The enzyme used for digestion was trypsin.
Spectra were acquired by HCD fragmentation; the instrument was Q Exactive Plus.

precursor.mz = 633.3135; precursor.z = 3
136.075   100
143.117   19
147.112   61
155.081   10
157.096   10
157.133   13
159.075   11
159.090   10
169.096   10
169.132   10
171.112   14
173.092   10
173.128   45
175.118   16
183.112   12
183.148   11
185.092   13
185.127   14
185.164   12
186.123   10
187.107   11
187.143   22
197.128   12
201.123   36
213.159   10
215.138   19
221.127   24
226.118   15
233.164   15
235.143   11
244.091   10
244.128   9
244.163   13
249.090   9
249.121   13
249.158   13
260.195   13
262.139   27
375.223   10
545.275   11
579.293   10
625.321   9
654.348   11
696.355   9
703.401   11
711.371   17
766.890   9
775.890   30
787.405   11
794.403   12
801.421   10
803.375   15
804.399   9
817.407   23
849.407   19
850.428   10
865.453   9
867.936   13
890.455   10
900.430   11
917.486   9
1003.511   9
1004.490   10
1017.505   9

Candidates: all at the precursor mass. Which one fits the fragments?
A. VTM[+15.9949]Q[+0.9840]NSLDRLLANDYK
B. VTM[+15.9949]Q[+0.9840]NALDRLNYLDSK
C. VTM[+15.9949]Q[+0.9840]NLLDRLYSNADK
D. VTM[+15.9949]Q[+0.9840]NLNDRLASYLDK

The peptide is VTM[+15.9949]Q[+0.9840]NLNDRLASYLDK (D).

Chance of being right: 0.85
Also possible: VTM[+15.9949]QN[+0.9840]LNDRLASYLDK (prob. 0.10)
Interpreted peaks for the first candidate: 136.075 [Imm-Y], 147.112 [y1], 173.128 [a2], 201.123 [b2], 775.890 [y13^2], 262.139 [y2], 817.407 [y14-CH4SO^2], 849.407 [y14^2], 711.371 [y12^2], 185.127 [internal LA], 157.133 [internal LA-CO], 183.112 [b2-H2O], 159.075 [internal AS], 654.348 [y11^2], 244.091 [internal Q[+0.9840]N], 375.223 [y3], 249.090 [internal TM[+15.9949]], 244.128 [y2-H2O], 766.890 [y13-H2O^2], 696.355 [y6], 625.321 [y5]